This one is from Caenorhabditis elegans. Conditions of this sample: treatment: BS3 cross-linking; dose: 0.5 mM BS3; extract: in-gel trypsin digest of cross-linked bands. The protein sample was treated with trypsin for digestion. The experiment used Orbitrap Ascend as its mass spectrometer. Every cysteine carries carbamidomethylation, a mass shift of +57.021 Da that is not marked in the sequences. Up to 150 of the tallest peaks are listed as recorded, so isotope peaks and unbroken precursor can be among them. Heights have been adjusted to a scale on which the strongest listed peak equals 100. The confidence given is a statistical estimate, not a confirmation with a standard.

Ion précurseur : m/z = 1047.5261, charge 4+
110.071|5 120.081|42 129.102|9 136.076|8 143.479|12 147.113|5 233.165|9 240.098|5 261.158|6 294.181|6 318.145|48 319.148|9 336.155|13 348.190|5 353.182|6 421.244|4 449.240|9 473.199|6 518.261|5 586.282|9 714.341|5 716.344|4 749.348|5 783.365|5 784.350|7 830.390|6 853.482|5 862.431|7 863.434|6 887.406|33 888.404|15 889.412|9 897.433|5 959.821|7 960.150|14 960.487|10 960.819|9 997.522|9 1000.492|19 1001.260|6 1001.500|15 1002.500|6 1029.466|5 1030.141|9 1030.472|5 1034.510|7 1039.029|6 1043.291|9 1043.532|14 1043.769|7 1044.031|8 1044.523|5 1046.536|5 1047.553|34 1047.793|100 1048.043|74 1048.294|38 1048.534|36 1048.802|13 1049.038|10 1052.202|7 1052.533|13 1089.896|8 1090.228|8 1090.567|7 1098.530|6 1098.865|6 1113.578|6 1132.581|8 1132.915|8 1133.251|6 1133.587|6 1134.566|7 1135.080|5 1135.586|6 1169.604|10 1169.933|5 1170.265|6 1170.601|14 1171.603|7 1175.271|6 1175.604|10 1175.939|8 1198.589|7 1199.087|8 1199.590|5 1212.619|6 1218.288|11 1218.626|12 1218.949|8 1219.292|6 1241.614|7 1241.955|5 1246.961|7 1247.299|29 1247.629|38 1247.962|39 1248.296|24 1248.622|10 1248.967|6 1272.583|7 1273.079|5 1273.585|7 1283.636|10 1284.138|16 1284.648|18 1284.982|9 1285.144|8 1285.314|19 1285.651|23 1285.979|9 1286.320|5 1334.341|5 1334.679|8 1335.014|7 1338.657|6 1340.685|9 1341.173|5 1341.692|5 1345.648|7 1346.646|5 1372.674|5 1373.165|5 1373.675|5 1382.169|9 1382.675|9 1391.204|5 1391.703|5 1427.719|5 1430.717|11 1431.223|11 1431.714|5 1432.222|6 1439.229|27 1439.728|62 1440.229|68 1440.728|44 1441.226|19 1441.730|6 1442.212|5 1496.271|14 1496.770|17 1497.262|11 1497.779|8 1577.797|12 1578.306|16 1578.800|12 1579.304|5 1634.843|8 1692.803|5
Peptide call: unknown